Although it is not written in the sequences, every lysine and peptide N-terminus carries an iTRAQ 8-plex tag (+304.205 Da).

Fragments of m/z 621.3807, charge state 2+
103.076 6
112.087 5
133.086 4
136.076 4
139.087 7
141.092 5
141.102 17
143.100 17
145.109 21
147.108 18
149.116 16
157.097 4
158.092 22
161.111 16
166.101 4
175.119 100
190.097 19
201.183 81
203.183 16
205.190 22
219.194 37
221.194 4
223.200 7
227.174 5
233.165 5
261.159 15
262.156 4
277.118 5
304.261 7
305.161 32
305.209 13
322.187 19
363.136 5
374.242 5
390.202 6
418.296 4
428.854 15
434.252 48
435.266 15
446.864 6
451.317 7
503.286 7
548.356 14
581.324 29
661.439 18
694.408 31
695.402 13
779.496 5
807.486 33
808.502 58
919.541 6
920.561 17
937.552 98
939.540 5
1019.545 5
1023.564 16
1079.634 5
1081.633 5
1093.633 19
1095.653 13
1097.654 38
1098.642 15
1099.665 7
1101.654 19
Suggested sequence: EFLLIFR (prob. 0.99)
Modified residues: only the fixed ones
Formula: C54[13C]7H96N13[15N]O13
Calculated monoisotopic mass: 1240.7486 Da
Mass error: -1.4 ppm
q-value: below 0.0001
Precursor neutral mass: 1240.747 Da
Order not shown by the fragments: none
Marked peaks: {"imm. R-NH3": 112.087, "y1-NH3": 158.092, "y1": 175.119, "y2-NH3": 305.161, "y2": 322.187, "FLL internal": 374.242, "b1": 434.252, "y3": 435.266, "y4": 548.356, "b2": 581.324, "y5": 661.439, "b3": 694.408, "a4": 779.496, "b4": 807.486, "y6": 808.502, "b5": 920.561}

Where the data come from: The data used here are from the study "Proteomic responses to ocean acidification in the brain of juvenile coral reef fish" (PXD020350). Source organism: Acanthochromis polyacanthus. Recorded for this sample: material: whole brain; time: juvenile, 5 weeks old; extract: protein, tryptic peptides, SCX fractionated; mixed channels: control and elevated CO2 (short-term, long-term, inter-generational) for sensitive and tolerant parental phenotypes. Cleavage enzyme: trypsin. Measured on Q Exactive HF.